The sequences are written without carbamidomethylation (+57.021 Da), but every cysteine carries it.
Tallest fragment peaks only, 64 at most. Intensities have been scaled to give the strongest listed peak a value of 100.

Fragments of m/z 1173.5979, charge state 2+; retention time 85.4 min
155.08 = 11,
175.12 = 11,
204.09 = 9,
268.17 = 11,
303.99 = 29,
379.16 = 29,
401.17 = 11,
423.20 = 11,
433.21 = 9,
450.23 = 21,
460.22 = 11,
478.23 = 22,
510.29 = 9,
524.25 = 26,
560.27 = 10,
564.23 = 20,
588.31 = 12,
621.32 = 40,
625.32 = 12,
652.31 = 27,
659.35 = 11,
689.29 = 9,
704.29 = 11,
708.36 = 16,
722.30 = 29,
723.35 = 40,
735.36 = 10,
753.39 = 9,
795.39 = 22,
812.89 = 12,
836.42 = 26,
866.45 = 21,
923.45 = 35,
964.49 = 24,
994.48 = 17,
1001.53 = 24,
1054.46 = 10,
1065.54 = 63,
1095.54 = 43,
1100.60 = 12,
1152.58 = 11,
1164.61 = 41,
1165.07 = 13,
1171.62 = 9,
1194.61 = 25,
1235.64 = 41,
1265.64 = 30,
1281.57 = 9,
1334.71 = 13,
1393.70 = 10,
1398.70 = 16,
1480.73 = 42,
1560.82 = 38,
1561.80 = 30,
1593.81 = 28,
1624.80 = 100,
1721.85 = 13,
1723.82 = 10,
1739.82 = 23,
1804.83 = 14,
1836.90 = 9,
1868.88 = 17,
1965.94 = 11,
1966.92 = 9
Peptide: GPLLEDGALSQAVTAGASSPEFTK [high]
Calculated monoisotopic mass: 2345.1751 Da
Mass error: +2.6 ppm
Matched intensity: 38%
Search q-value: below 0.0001
Measured neutral mass: 2345.181 Da
Peaks accounted for:
155.08 = 11 = b2,
175.12 = 11 = ?,
204.09 = 9 = ?,
268.17 = 11 = b3,
303.99 = 29 = ?,
379.16 = 29 = ?,
401.17 = 11 = int(SSPE),
423.20 = 11 = ?,
433.21 = 9 = ?,
450.23 = 21 = ?,
460.22 = 11 = ?,
478.23 = 22 = ?,
510.29 = 9 = b5,
524.25 = 26 = ?,
560.27 = 10 = ?,
564.23 = 20 = ?,
588.31 = 12 = ?,
621.32 = 40 = y5,
625.32 = 12 = b6,
652.31 = 27 = ?,
659.35 = 11 = ?,
689.29 = 9 = ?,
704.29 = 11 = ?,
708.36 = 16 = y6,
722.30 = 29 = ?,
723.35 = 40 = ?,
735.36 = 10 = b8-H2O,
753.39 = 9 = b8,
795.39 = 22 = y7,
812.89 = 12 = ?,
836.42 = 26 = ?,
866.45 = 21 = b9,
923.45 = 35 = y9,
964.49 = 24 = ?,
994.48 = 17 = y10,
1001.53 = 24 = ?,
1054.46 = 10 = ?,
1065.54 = 63 = ?,
1095.54 = 43 = y11,
1100.60 = 12 = ?,
1152.58 = 11 = b12,
1164.61 = 41 = prec-H2O^2,
1165.07 = 13 = prec-NH3^2,
1171.62 = 9 = ?,
1194.61 = 25 = y12,
1235.64 = 41 = ?,
1265.64 = 30 = y13,
1281.57 = 9 = ?,
1334.71 = 13 = b14-H2O,
1393.70 = 10 = y14,
1398.70 = 16 = ?,
1480.73 = 42 = y15,
1560.82 = 38 = ?,
1561.80 = 30 = ?,
1593.81 = 28 = y16,
1624.80 = 100 = ?,
1721.85 = 13 = y18,
1723.82 = 10 = ?,
1739.82 = 23 = ?,
1804.83 = 14 = ?,
1836.90 = 9 = y19,
1868.88 = 17 = ?,
1965.94 = 11 = y20,
1966.92 = 9 = ?
Probably mixed in: ASYGVEDPEYAVTQLAQTTM(+15.99)R, 2+, precursor 1173.55. Ions: y1 (175.12), b4 (379.16), b5 (478.23), y4 (524.25), y5 (652.31), b7 (722.30), y6 (723.35), y7 (836.42), y8 (964.49), y9 (1065.54), y11 (1235.64), b12 (1281.57), y12 (1398.70), y14 (1624.80), y15 (1739.82), y16 (1868.88)

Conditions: The sample was taken from Bos taurus. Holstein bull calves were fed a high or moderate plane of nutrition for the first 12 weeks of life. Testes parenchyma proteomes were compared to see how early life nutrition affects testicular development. Experimental condition: material: testes parenchyma. Proteins were subjected to digestion with trypsin. MS/MS on Q Exactive, fragmentation by HCD.